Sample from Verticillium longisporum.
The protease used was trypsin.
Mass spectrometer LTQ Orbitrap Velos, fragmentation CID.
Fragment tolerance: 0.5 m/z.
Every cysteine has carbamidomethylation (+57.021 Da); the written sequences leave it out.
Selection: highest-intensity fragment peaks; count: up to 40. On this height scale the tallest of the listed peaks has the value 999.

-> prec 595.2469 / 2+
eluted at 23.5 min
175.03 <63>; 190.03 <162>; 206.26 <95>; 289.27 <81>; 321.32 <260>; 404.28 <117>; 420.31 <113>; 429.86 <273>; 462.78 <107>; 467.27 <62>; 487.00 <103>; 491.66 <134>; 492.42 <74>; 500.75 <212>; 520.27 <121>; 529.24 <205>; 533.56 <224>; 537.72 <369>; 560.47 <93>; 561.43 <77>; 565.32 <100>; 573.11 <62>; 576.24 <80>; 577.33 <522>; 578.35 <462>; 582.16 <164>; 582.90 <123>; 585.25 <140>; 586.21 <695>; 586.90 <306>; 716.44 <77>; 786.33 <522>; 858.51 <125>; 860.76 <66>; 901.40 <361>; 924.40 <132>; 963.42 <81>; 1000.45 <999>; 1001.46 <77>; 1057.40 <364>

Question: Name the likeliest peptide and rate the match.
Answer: GGHNTDGFDVGN
Confidence: 0.99

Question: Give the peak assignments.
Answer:
190.03  y2
289.27  y3
404.28  y4
467.27  b5
500.75  b10++
529.24  b11++ or y10-H2O++
582.16  b6
586.21  p-H2O++
786.33  b8
901.40  b9
1000.45  b10
1001.46  b10 M+1
1057.40  b11